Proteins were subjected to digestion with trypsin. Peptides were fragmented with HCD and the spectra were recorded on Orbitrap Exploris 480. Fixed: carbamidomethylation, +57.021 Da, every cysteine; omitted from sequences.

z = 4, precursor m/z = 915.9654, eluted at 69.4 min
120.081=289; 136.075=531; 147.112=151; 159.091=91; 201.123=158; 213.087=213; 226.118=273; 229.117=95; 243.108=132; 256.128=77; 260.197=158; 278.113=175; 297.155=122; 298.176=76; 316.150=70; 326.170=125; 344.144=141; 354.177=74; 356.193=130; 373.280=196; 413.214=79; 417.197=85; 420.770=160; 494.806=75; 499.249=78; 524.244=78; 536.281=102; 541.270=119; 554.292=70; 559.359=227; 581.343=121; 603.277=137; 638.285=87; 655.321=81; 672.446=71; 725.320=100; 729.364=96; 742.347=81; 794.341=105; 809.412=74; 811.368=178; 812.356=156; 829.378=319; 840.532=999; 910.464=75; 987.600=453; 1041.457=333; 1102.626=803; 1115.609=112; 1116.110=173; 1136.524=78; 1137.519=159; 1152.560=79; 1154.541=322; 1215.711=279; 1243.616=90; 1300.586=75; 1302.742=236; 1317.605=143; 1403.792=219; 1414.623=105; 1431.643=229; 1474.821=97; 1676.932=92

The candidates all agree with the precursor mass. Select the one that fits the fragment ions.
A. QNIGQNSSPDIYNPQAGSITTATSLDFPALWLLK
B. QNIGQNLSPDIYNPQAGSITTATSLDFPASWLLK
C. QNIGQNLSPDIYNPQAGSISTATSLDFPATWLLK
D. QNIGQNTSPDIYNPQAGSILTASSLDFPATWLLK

Answer: A
Count of matched b and y ions: 26 for A, 9 for B, 9 for C and 9 for D.

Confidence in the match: 0.99
Matched peaks:
y1	147.112
y2	260.197
y3	373.280
y4	559.359
y5	672.446
y7	840.532
y7 2+	420.770
y8	987.600
y9	1102.626
y10	1215.711
y11	1302.742
y12	1403.792
y13	1474.821
y15	1676.932
y21 2+	1115.609
b2	243.108
b3	356.193
b4	413.214
b5	541.270
b6	655.321
b7	742.347
b8	829.378
b10	1041.457
b11	1154.541
b12	1317.605
b13	1431.643
b5-NH3	524.244
b6-NH3	638.285
b7-NH3	725.320
b8-H2O	811.368
b8-NH3	812.356
b11-H2O	1136.524
b11-NH3	1137.519
b12-NH3	1300.586
b13-NH3	1414.623
int(SI)	201.123
int(PD)	213.087
int(PQ)	226.118
int(DI)	229.117
int(YN)	278.113
int(PQA)	297.155
int(SLD)	316.150
int(PDI)	326.170
int(PQAG)	354.177
int(TSLD)	417.197
int(PQAGSI)	554.292
int(PALWL)	581.343
int(PDIYN)	603.277
imm. F	120.081
imm. Y	136.075
imm. W	159.091
y21 2+ isotope	1116.110